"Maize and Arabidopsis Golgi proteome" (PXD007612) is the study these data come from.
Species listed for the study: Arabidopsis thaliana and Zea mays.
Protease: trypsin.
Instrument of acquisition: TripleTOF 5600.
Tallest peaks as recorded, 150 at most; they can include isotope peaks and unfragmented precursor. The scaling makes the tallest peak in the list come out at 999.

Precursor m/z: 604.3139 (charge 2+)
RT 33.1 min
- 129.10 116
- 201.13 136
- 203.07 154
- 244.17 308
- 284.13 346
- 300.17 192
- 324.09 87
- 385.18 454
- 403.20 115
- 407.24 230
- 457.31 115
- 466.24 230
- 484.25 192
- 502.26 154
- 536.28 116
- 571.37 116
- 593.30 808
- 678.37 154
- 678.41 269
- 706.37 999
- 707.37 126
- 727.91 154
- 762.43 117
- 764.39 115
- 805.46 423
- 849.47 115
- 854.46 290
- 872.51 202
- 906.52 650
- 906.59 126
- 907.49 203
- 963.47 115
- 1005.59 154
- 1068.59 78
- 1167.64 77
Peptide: DSVTVLGEYPK
Reliability: 99%
Mods: none; Precursor mass error: +0.0 ppm; Backbone bonds with an ion: 8 of 10; From protein: Glycosyltransferase family 61 protein (ZEAMMB73_Zm00001d046005, C0PBI5); Organism: Zea mays; Order not shown by the fragments: D1-S2, P10-K11
Fragment annotation: 244.17 is y2+ | 407.24 is y3+ | 536.28 is y4+ | 593.30 is y5+ | 706.37 is y6+ | 805.46 is y7+ | 906.52 is y8+ | 1005.59 is y9+ | 203.07 is b2+ | 403.20 is b4+ | 502.26 is b5+ | 129.10 is y1-H2O+ | 284.13 is b3-H2O+ | 385.18 is b4-H2O+ | 484.25 is b5-H2O+ | 707.37 is y6+ iso1